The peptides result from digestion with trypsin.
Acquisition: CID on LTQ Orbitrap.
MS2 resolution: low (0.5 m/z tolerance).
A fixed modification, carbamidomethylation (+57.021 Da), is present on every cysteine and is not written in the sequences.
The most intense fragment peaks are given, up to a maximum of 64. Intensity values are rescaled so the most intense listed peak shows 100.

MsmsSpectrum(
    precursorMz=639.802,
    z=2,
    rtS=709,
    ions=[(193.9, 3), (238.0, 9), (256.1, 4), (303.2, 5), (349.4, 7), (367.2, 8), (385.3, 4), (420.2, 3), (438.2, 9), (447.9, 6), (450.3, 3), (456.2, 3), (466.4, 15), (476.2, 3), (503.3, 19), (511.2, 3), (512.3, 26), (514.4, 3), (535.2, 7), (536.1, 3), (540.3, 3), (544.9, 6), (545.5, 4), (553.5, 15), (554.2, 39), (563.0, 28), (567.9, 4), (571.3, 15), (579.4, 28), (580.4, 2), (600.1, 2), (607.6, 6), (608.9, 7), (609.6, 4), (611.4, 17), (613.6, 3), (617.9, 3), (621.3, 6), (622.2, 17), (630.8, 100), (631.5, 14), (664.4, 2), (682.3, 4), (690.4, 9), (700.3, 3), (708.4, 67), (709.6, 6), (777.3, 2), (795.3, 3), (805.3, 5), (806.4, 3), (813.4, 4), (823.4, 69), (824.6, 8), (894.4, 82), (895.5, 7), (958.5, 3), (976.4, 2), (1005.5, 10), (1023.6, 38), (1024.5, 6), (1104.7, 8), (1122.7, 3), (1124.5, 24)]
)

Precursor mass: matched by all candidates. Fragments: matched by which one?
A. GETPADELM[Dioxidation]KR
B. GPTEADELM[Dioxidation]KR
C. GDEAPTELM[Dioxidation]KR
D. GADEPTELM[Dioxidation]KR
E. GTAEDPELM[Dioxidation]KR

B = GPTEADELM[Dioxidation]KR. Matched b and y ions: 15 for A, 20 for B, 11 for C, 10 for D and 11 for E.

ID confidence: 0.90
Assigned peaks:
| m/z | ion |
|---|---|
| 630.8 | p-H2O(2+) |
| 894.4 | y7 |
| 823.4 | y6 |
| 708.4 | y5 |
| 1023.6 | y8 |
| 579.4 | y4 |
| 563.0 | y9(2+) |
| 512.3 | y8(2+) |
| 1124.5 | y9 |
| 503.3 | y8-H2O(2+) |
| 611.4 | y10(2+) |
| 571.3 | b6 |
| 466.4 | y3 |
| 1005.5 | y8-H2O |
| 690.4 | y5-H2O |
| 238.0 | b3-H2O |
| 438.2 | b5-H2O |
| 367.2 | b4-H2O |
| 824.6 | y6 13C |
| 1104.7 | b10 |
| 895.5 | y7 13C |
| 447.9 | y7(2+) |
| 1024.5 | y8 13C |
| 303.2 | y2 |
| 682.3 | b7-H2O |
| 385.3 | b4 |
| 256.1 | b3 |
| 813.4 | b8 |
| 700.3 | b7 |
| 958.5 | b9-H2O |
| 456.2 | b5 |
| 580.4 | y4 13C |
| 976.4 | b9 |